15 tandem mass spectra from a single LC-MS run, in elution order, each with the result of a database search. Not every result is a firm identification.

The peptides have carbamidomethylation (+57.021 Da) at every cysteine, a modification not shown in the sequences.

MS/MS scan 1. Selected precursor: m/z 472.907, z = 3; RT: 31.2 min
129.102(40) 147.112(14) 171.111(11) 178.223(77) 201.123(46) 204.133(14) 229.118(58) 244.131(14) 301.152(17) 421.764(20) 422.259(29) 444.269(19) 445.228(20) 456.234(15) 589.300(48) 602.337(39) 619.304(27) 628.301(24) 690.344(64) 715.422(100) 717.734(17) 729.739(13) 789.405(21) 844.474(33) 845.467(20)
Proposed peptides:
- GK[+114.0429]QAEVANQETK: 90%
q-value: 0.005; Neutral mass: 1415.699 Da
Labelled peaks: y1-H2O+ = 129.102; y1+ = 147.112; y4-H2O++ = 244.131; y5-H2O++ = 301.152; y5+ = 619.304; b5+ = 628.301; y6+ = 690.344; y7+ = 789.405

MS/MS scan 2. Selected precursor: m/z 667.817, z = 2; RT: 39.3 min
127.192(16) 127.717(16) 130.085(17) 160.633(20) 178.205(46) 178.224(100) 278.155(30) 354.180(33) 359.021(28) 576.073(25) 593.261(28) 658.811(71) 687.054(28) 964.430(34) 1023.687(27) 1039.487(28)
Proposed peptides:
- QK[+114.0429]LEEDAEMK: 90%
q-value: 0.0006; Neutral mass: 1333.619 Da
Labelled peaks: y1-NH3+ = 130.085; y2+ = 278.155; b2-NH3+ = 354.180; y5+ = 593.261; precursor-H2O++ = 658.811; y8+ = 964.430; b8-H2O+ = 1039.487

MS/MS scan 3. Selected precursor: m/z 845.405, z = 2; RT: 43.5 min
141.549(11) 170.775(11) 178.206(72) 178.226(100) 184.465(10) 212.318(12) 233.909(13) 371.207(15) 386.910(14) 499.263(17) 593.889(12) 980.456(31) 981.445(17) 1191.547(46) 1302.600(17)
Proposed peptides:
- K[+114.0429]QQPNPGNELCYK: 90%
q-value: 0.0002; Neutral mass: 1688.795 Da
Labelled peaks: b2+ = 371.207; b3+ = 499.263; y8+ = 980.456; y10+ = 1191.547; y11-NH3+ = 1302.600

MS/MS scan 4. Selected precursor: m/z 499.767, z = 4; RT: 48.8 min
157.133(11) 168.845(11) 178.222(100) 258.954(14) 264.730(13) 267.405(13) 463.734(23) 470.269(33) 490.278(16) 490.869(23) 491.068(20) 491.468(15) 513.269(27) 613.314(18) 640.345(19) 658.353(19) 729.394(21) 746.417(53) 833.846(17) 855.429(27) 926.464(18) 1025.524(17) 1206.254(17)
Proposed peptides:
- VRVDSTAK[+114.0429]VAEIEHAEK: 90%
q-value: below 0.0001; Neutral mass: 1995.039 Da
Labelled peaks: y8++ = 463.734; b4+ = 470.269; y9++ = 513.269; b6-H2O+ = 640.345; b6+ = 658.353; b7+ = 729.394; y7+ = 855.429; y8+ = 926.464; y9+ = 1025.524

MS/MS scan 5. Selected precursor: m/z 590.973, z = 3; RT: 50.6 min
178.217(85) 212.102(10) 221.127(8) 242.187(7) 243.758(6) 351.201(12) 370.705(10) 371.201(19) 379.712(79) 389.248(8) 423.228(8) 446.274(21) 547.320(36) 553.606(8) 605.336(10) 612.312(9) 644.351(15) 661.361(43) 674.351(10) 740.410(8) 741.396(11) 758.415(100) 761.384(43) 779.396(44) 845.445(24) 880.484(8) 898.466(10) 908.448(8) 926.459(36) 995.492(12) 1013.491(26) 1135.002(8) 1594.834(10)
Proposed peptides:
- DGLAPEK[+114.0429]TSPDRDKK: 55%
- something unlisted: 45%
Neutral mass: 1769.897 Da
Labelled peaks: y6-H2O++ = 370.705; y6-NH3++ = 371.201; y6++ = 379.712; y7++ = 423.228; internal-PDRDK = 612.312; y5+ = 661.361; y6-H2O+ = 740.410; y6-NH3+ = 741.396; y6+ = 758.415; y7+ = 845.445; a8+ = 898.466; b8-H2O+ = 908.448; b8+ = 926.459; b9+ = 1013.491

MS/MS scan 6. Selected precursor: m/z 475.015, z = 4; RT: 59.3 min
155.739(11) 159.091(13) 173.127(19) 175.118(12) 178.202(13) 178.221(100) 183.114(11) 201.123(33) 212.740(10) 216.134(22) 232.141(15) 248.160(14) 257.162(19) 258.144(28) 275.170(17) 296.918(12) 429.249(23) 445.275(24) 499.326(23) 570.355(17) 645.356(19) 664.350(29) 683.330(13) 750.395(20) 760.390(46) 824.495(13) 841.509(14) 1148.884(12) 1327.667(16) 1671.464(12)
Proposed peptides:
- AGLSKLPDLK[+114.0429]DAEAVQK: 90%
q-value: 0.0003; Neutral mass: 1896.031 Da
Labelled peaks: y2-H2O+ = 257.162; y2-NH3+ = 258.144; y2+ = 275.170; y4+ = 445.275; b6+ = 570.355; y6+ = 645.356; y11++ = 664.350; internal-PDLK[+114.0429]D = 683.330; y7+ = 760.390; y11+ = 1327.667

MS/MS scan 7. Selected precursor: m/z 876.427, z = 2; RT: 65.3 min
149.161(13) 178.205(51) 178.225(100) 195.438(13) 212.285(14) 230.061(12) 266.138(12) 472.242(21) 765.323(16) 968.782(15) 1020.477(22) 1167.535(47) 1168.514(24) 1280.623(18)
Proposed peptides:
- DITAALFSK[+114.0429]NDGEEK: 55%
- DITAALFSKNDGEEK[+114.0429]: 5%
- something unlisted: 40%
Neutral mass: 1750.839 Da
Labelled peaks (top candidate): b5+ = 472.242; y8+ = 1020.477; y9+ = 1167.535; y10+ = 1280.623

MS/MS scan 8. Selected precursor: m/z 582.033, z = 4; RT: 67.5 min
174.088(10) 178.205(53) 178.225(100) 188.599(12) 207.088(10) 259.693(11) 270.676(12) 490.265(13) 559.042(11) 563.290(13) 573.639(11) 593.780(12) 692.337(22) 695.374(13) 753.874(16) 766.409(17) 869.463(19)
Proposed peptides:
- NSEQETLQK[+114.0429]YSHLYDLSR: 60%
- something unlisted: 40%
Neutral mass: 2324.103 Da
Labelled peaks: a2+ = 174.088; y4+ = 490.265; y11-NH3++ = 753.874; y6+ = 766.409; y13++ = 869.463

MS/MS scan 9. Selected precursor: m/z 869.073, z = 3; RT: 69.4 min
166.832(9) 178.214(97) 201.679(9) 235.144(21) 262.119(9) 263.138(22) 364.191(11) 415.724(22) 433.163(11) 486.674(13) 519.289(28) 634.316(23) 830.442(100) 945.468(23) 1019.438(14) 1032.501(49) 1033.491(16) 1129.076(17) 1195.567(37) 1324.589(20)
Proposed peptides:
- VYTVEK[+114.0429]ADNFEYSDPVDGSISR: 90%
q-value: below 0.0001; Neutral mass: 2604.197 Da
Labelled peaks: a2+ = 235.144; internal-NF = 262.119; b2+ = 263.138; b3+ = 364.191; y8++ = 415.724; y5+ = 519.289; y6+ = 634.316; y8+ = 830.442; y9+ = 945.468; y10+ = 1032.501; y11+ = 1195.567; y12+ = 1324.589

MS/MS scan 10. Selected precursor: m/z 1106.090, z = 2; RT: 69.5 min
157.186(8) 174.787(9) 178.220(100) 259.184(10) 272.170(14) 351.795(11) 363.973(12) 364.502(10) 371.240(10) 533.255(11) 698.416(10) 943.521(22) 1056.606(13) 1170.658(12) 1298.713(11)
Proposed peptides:
- GGK[+114.0429]TVNELQNLSSAEVVVPR: 90%
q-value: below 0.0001; Neutral mass: 2210.165 Da
Labelled peaks: y2+ = 272.170; y3+ = 371.240; y6+ = 698.416; y9+ = 943.521; y10+ = 1056.606; y11+ = 1170.658; y12+ = 1298.713

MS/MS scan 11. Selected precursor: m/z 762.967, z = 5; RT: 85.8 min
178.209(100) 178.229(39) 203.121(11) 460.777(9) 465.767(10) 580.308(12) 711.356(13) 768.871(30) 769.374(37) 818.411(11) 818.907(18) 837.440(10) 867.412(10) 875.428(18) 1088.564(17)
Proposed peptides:
- VMETK[+114.0429]PDKAVSIIECDMNVDFDAPLGYKEPER: 30%
- VMETKPDK[+114.0429]AVSIIECDMNVDFDAPLGYKEPER: 30%
- something unlisted: 40%
Neutral mass: 3809.799 Da
Labelled peaks (top candidate): a2+ = 203.121; y10++ = 580.308; y12++ = 711.356; y13++ = 768.871; y13++ iso1 = 769.374; y14++ = 818.411; y14++ iso1 = 818.907; y15++ = 875.428; y9+ = 1088.564

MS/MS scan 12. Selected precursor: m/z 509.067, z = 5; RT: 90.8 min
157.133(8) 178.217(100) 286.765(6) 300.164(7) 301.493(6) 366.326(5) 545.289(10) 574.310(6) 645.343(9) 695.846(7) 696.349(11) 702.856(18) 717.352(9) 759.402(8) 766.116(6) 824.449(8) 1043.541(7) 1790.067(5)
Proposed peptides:
- FYIGEMVLAIDSIHQLHYVHR: 90%
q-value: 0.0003; Neutral mass: 2540.299 Da
Labelled peaks: y8++ = 545.289; y4+ = 574.310; y10++ = 645.343; y11++ = 702.856; y12++ = 759.402; y6+ = 824.449

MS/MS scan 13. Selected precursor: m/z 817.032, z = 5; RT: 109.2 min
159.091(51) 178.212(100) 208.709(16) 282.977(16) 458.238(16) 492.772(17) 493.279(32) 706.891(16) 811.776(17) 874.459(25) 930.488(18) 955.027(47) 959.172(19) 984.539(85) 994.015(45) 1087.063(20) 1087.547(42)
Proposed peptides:
- K[+114.0429]NTPFLYDLVMTHALQWPSLTVQWLPEVTKPEGK: 60%
- something unlisted: 40%
Neutral mass: 4080.124 Da
Labelled peaks: immonium W = 159.091; b3+ = 458.238; y9++ = 492.772; y17++ = 955.027; y25+++ = 959.172; y9+ = 984.539; b16++ = 994.015; b17++ = 1087.063

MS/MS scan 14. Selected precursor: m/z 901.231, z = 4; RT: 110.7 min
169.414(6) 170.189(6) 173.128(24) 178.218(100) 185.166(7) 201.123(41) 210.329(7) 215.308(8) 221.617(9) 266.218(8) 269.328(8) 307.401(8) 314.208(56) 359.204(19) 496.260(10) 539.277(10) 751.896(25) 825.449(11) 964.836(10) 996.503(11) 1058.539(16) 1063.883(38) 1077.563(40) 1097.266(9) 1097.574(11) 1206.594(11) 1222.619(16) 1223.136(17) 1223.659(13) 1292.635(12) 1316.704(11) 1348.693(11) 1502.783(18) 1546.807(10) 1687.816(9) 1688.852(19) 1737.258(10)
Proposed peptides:
- SLLVPSDFLSVHLSWLSAFPLSQPFSLHHPSR: 90%
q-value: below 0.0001; Neutral mass: 3600.895 Da
Labelled peaks: a2+ = 173.128; b2+ = 201.123; b3+ = 314.208; y3+ = 359.204; y4+ = 496.260; y9++ = 539.277; y13++ = 751.896; y28+++ = 1063.883; y9+ = 1077.563; y19++ = 1097.574; y21++ = 1222.619; y11+ = 1292.635; y13+ = 1502.783; y27++ = 1546.807

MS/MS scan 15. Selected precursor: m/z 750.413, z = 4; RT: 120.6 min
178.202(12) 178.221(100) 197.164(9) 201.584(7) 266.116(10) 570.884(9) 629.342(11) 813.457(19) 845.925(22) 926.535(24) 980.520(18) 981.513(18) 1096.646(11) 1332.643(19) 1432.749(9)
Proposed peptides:
- SRGALGSIALLGLVGTTVCSAFQHLGWVK: 90%
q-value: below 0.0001; Neutral mass: 2997.623 Da
Labelled peaks: b7+ = 629.342; b9+ = 813.457; y15++ = 845.925; b10+ = 926.535; y18++ = 980.520; b12+ = 1096.646; y11+ = 1332.643

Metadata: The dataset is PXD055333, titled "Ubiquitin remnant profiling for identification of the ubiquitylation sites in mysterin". The specimen is from Homo sapiens. Proteins were proteolysed with trypsin. MS/MS on Orbitrap Fusion Lumos, fragmentation by HCD.